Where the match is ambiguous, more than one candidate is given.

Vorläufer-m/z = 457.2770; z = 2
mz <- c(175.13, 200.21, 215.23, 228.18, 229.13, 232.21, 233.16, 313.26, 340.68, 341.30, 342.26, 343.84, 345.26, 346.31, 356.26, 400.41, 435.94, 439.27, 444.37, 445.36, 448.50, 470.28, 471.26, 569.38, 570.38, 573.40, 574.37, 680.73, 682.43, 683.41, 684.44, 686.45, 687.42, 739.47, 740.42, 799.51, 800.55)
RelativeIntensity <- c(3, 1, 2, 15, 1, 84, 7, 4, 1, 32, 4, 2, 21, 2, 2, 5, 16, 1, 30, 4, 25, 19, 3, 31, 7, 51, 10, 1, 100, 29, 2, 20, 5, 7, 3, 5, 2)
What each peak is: 175.13 is y1 | 232.21 is y2 | 345.26 is y3 | 444.37 is y4 | 573.40 is y5 | 686.45 is y6 | 343.84 is y6++ | 799.51 is y7 | 400.41 is y7++ | 228.18 is b2 | 341.30 is b3 | 470.28 is b4 | 569.38 is b5 | 682.43 is b6 | 739.47 is b7 | 200.21 is a2 | 313.26 is a3 | 448.50 is p-H2O++ | 445.36 is y4 isotope | 471.26 is b4 isotope | 570.38 is b5 isotope | 574.37 is y5 isotope | 683.41 is b6 isotope | 687.42 is y6 isotope | 740.42 is b7 isotope | 800.55 is y7 isotope
Possible sequences:
  (carb)-ALLEVLGR	fairly confident
Molecular formula: C40H72N12O12 | Precursor error: +0.2 ppm | Share of listed intensity explained: 93% | Protein match: Hydroxyacylglutathione hydrolase, mitochondrial (Hagh, Q99KB8) | Protein positions: 204-211 | Species: Mus musculus

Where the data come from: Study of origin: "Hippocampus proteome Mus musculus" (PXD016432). The sample was sourced from Mus musculus. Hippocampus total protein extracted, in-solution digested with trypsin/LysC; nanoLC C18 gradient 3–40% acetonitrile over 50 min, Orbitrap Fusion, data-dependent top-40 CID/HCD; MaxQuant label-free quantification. Proteins were digested with trypsin. For these measurements the instrument was Orbitrap Fusion ETD and fragmentation was done by CID. Expect fragment mass errors of up to 0.5 m/z.